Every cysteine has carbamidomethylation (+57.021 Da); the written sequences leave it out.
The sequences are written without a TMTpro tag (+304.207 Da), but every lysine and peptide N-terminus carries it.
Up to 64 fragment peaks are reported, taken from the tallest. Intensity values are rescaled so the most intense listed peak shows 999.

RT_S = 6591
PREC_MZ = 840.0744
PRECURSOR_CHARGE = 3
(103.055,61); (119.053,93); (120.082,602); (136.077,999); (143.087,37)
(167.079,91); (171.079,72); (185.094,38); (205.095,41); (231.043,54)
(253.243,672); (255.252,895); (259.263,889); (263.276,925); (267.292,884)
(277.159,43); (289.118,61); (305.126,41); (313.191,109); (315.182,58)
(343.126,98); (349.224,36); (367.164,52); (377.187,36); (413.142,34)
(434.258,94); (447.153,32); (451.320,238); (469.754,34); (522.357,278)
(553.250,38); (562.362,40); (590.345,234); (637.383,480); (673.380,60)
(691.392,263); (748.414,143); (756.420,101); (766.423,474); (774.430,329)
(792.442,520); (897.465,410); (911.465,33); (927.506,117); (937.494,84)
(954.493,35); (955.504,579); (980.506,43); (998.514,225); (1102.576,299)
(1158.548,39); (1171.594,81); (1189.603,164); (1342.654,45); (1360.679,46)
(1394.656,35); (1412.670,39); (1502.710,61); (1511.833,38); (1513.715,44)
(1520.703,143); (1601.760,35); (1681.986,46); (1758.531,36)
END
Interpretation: EGVTTYFSGNCTMEDAK (99%)
Molecular formula: C95[13C]14H170N22[15N]4O37S2
Calculated mass: 2517.2013 Da
Bonds covered: 14 of 16
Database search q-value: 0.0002
Measured neutral mass: 2517.201 Da
Order taken from the database: G2-V3, G9-N10
Ions assigned: 451.320 [y1], 522.357 [y2], 637.383 [y3], 766.423 [y4], 897.465 [y5], 998.514 [y6], 1158.548 [y7], 434.258 [b1], 590.345 [b3], 691.392 [b4], 792.442 [b5], 955.504 [b6], 1102.576 [b7], 1189.603 [b8], 1360.679 [b10], 1520.703 [b11], 748.414 [y4-H2O], 980.506 [y6-H2O], 673.380 [b4-H2O], 774.430 [b5-H2O], 937.494 [b6-H2O], 1171.594 [b8-H2O], 1342.654 [b10-H2O], 927.506 [a6], 447.153 [MEDA internal], 120.082 [F immonium], 136.077 [Y immonium]

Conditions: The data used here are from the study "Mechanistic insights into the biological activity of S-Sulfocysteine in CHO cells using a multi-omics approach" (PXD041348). The sample was sourced from Cricetulus griseus. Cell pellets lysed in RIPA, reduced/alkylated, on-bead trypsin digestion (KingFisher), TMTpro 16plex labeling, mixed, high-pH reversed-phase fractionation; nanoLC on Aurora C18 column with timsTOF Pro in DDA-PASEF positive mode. The proteins had been digested by trypsin. The mass spectrometer was timsTOF Pro.